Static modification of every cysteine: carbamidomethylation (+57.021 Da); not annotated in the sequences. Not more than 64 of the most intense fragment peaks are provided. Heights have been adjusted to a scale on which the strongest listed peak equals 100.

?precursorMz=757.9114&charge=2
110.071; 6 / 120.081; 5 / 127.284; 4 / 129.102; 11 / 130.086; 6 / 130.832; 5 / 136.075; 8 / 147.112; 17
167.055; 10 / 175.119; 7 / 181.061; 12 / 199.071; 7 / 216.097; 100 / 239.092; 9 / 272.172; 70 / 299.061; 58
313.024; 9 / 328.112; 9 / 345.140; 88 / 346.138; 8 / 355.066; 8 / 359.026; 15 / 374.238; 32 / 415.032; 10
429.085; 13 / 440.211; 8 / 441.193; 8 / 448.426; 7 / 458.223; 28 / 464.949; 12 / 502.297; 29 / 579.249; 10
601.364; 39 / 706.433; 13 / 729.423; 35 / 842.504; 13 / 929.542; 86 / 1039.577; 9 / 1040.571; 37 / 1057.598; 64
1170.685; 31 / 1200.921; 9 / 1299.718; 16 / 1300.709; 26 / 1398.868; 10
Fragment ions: y1-H2O+ (129.102); y1-NH3+ (130.086); y1+ (147.112); b2-NH3+ (199.071); b2+ (216.097); b3-NH3+ (328.112); b3+ (345.140); y3+ (374.238); b4-H2O+ (440.211); b4-NH3+ (441.193); b4+ (458.223); y4+ (502.297); y5+ (601.364); y6+ (729.423); y7+ (842.504); y8+ (929.542); y9-NH3+ (1040.571); y9+ (1057.598); y10+ (1170.685); y11+ (1299.718)
Candidates:
#1 SQELQSLQVQNIK (99%)
Modifications: none
Calculated mass: 1513.8100 Da
Mass error: -1.2 ppm
Backbone bonds with an ion: 10 of 12
From protein: C-type lectin domain family 1 member A (CLEC1A, Q8NC01)
Residues: 97-109
Observed mass: 1513.808 Da

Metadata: The sample originates from Homo sapiens. The data were collected using HCD fragmentation.